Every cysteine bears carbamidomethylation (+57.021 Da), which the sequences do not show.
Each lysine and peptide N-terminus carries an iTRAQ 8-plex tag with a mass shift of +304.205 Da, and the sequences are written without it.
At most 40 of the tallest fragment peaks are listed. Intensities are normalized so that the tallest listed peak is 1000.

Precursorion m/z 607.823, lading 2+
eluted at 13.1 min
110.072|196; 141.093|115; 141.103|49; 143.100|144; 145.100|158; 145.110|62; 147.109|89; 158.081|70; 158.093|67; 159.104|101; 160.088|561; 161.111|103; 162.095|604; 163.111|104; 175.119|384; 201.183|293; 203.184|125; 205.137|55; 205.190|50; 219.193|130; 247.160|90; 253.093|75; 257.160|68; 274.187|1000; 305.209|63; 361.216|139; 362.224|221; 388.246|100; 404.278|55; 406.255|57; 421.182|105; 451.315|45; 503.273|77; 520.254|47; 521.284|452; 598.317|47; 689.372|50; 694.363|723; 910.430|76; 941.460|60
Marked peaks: y1+ 175.119, y2+ 274.187, y6+ 694.363, b1+ 406.255, b2+ 521.284, b4+ 689.372, b6+ 941.460, y1-NH3+ 158.093, y2-NH3+ 257.160, b2-H2O+ 503.273, int HD 253.093, int DPAH 421.182, int PAHDV 520.254, Imm-H 110.072
Assignment: TDPAHDVR
Assignment confidence: near certain
Other contenders: none found
Modified residues: only the fixed ones; Chemical formula: C44[13C]7H83N16[15N]O17; Share of listed intensity explained: 48%; Backbone bonds with an ion: 5 of 7; Species: Homo sapiens; Neutral mass: 1213.631 Da

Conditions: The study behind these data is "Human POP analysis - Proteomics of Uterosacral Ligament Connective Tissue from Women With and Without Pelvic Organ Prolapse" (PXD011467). Sample origin: Homo sapiens. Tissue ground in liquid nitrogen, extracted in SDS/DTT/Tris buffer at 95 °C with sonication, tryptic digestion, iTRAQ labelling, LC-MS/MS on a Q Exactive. Conditions of this sample: material: uterosacral ligament connective tissue. Proteins were digested with trypsin. The mass spectrometer used for acquisition was Q Exactive.